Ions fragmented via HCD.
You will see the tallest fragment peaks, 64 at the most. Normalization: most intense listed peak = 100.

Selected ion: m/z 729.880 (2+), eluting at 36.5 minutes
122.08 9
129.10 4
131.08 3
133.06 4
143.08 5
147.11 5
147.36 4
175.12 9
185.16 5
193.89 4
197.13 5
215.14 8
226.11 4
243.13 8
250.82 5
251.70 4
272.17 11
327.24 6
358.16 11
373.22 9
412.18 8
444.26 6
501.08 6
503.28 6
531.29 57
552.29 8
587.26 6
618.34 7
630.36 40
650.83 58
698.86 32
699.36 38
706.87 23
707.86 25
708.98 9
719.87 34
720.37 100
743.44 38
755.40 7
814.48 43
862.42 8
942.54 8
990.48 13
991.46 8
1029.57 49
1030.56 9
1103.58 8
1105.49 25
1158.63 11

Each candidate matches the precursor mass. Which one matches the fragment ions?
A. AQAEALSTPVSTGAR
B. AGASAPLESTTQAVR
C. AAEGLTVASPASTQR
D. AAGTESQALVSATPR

Candidate D.

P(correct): 99%
What each peak is: 531.29 -> y5 | 1029.57 -> y10 | 814.48 -> y8 | 630.36 -> y6 | 743.44 -> y7 | 1158.63 -> y11 | 272.17 -> y2 | 373.22 -> y3 | 175.12 -> y1 | 412.18 -> b5-H2O | 942.54 -> y9 | 444.26 -> y4 | 143.08 -> b2